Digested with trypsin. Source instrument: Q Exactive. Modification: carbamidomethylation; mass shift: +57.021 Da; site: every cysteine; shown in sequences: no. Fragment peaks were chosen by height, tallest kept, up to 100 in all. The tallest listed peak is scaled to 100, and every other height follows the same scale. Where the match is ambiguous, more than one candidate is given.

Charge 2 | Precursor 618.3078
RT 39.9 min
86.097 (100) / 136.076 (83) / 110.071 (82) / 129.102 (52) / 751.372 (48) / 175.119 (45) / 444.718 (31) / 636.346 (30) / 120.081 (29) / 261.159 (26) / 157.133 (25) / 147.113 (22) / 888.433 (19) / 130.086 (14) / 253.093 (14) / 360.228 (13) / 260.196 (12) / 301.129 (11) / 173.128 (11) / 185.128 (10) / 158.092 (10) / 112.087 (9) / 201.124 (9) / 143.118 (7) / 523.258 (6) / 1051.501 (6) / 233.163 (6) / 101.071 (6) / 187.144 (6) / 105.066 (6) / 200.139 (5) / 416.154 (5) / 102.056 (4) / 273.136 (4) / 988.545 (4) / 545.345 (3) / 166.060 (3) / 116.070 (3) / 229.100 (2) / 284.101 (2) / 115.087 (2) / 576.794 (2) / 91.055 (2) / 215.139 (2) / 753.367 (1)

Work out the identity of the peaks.
175.119 [y1 +R]; 523.258 [y4 +NAY]; 636.346 [y5 +L]; 751.372 [y6 +D]; 888.433 [y7 +H]; 444.718 [y7²⁺]; 1051.501 [y8 +Y]; 185.128 [b2 +AL]; 158.092 [y1-NH3]; 157.133 [a2]; 253.093 [internal HD]; 273.136 [internal YH-CO]; 301.129 [internal YH]; 416.154 [internal YHD]; 86.097 [imm L/I]; 110.071 [imm H]; 112.087 [imm R-NH3]; 136.076 [imm Y]

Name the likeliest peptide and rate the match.
- ALYHDLNAYR (0.90)

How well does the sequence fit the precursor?
That is an error of -6.8 ppm, since the calculated m/z is 618.3120.

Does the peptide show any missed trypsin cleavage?
None were missed.

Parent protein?
Serine/threonine-protein kinase BSK5 (BSK5, Q9FIL1), residues 173 to 182; it is shared, with other genes numbering 5.

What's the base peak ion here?
You are looking at imm L/I at m/z 86.097, which corresponds to the immonium ion of leucine or isoleucine.